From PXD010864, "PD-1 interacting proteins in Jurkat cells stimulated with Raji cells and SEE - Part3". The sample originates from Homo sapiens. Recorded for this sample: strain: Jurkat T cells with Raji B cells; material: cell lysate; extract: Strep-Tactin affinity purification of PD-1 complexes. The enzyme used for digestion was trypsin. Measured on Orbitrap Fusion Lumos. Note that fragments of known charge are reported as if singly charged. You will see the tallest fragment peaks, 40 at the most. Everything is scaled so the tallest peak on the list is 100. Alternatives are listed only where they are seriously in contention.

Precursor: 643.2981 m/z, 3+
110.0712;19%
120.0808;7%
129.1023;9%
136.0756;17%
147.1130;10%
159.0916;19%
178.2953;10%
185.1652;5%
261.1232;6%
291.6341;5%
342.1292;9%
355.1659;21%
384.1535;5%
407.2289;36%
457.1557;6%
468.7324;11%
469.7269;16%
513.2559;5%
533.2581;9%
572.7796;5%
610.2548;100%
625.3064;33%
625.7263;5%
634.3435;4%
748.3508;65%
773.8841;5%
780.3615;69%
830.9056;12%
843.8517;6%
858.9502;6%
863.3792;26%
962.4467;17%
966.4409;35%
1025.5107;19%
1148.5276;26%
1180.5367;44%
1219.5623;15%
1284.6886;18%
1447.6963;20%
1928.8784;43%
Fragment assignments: 147.1130 [y1], 407.2289 [y3], 748.3508 [y6], 863.3792 [y7], 962.4467 [y8], 1148.5276 [y9], 1219.5623 [y10], 610.2548 [b4], 355.1659 [b5²⁺], 780.3615 [b6], 966.4409 [b7], 533.2581 [b8²⁺], 1180.5367 [b9], 129.1023 [y1-H2O], 261.1232 [internal PY], 342.1292 [internal DPE], 457.1557 [internal DPED], 110.0712 [H immonium], 120.0808 [F immonium], 136.0756 [Y immonium], 159.0916 [W immonium]
Proposed peptide: H(+57.02)MFHVAWVDPEDPYK
Probability correct: 0.20
Next best: (+57.02)-HMFHVAWVDPEDPYK (prob. 0.20); HMFH(+57.02)VAWVDPEDPYK (prob. 0.20); HM(+57.02)FHVAWVDPEDPYK (prob. 0.15); other (prob. 0.25)
The peaks do not settle the modification site.
Neutral mass: 1926.872 Da